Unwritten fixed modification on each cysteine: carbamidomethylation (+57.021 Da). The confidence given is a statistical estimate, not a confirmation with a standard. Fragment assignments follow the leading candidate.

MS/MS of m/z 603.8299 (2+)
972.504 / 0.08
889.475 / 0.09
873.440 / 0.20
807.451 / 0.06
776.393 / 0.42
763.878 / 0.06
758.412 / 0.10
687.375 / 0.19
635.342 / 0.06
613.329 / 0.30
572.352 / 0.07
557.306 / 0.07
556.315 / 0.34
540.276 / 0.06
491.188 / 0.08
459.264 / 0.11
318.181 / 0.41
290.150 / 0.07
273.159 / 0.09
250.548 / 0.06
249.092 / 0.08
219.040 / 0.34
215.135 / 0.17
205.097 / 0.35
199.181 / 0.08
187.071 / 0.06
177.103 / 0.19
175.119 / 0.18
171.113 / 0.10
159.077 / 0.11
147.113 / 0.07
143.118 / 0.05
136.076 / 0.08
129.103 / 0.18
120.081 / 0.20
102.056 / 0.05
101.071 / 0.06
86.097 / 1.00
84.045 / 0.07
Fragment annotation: 86.097 imm L/I | 120.081 imm F | 129.103 y1-H2O | 136.076 imm Y | 147.113 y1 | 159.077 internal GT | 177.103 a2 | 205.097 b2 | 318.181 b3 | 556.315 y6 | 613.329 y7 | 776.393 y8 | 889.475 y9
Plausible peptides: {"GFLLYGPPGTGK": "almost certain, 99%"}
PTMs: none
Calculated mass: 1205.6445 Da
Backbone bonds with an ion: 6 of 11
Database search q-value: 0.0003
Neutral mass: 1205.645 Da

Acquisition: Recorded for this sample: organism: biofilm bacterial community (Sphingomonas, Caulobacter, Acidovorax); material: biofilm scraped from pool wall; setting: storage pool for radioactive materials in a nuclear facility. enzyme=trypsin. Acquisition instrument: Q Exactive HF.